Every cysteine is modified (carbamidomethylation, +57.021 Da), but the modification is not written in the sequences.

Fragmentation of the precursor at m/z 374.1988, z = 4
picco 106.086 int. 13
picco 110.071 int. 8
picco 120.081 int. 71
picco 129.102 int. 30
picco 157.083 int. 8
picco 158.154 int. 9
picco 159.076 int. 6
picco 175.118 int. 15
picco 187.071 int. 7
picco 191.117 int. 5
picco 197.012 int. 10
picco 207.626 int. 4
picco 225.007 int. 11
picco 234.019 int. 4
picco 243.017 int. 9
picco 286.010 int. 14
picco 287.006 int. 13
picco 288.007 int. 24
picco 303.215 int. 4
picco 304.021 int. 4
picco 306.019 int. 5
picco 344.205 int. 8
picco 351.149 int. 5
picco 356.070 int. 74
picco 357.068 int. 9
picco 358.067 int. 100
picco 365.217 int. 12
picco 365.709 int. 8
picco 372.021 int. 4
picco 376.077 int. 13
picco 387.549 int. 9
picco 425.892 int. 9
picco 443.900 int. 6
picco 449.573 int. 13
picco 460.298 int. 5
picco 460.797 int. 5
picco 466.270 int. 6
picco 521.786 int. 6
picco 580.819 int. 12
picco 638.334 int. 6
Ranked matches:
1. FADTQKDKEQKR, high, 99%
Modified residues: none
Monoisotopic mass: 1492.7634 Da
Error: +1.8 ppm
Intensity explained: 27%
Backbone bonds with an ion: 6 of 11
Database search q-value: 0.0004
Observed mass: 1492.766 Da
Order taken from the database: T4-Q5, K6-Q10
Ion assignments:
picco 106.086 int. 13 ?
picco 110.071 int. 8 ?
picco 120.081 int. 71 imm F
picco 129.102 int. 30 ?
picco 157.083 int. 8 ?
picco 158.154 int. 9 ?
picco 159.076 int. 6 ?
picco 175.118 int. 15 y1
picco 187.071 int. 7 ?
picco 191.117 int. 5 a2
picco 197.012 int. 10 ?
picco 207.626 int. 4 y3-NH3²⁺
picco 225.007 int. 11 ?
picco 234.019 int. 4 ?
picco 243.017 int. 9 ?
picco 286.010 int. 14 ?
picco 287.006 int. 13 ?
picco 288.007 int. 24 ?
picco 303.215 int. 4 y2
picco 304.021 int. 4 ?
picco 306.019 int. 5 ?
picco 344.205 int. 8 ?
picco 351.149 int. 5 ?
picco 356.070 int. 74 ?
picco 357.068 int. 9 ?
picco 358.067 int. 100 ?
picco 365.217 int. 12 ?
picco 365.709 int. 8 ?
picco 372.021 int. 4 ?
picco 376.077 int. 13 ?
picco 387.549 int. 9 y9³⁺
picco 425.892 int. 9 y10³⁺
picco 443.900 int. 6 ?
picco 449.573 int. 13 y11³⁺
picco 460.298 int. 5 ?
picco 460.797 int. 5 ?
picco 466.270 int. 6 y7²⁺
picco 521.786 int. 6 y8-NH3²⁺
picco 580.819 int. 12 y9²⁺
picco 638.334 int. 6 y10²⁺

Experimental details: Species in the dataset: Homo sapiens and Mus musculus. Proteins were cut into peptides with trypsin. For these measurements the instrument was Q Exactive.